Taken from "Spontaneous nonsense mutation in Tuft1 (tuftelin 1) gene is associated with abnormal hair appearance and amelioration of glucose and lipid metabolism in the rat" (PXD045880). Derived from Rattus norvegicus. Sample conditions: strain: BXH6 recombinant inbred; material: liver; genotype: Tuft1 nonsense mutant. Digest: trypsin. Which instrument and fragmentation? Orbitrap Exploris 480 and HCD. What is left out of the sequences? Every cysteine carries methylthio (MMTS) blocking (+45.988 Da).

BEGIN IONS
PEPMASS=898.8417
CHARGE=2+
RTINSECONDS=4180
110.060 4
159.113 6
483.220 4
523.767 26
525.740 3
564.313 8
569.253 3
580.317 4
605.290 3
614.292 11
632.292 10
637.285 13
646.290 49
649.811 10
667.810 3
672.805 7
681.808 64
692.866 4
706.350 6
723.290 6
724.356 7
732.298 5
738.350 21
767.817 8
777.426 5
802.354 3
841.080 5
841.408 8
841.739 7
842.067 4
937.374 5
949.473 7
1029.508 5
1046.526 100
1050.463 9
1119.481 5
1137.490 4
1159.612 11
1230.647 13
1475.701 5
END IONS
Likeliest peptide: TTCSSSEEDDCISLSK [0.60]
Interpreted peaks:
723.290  y13++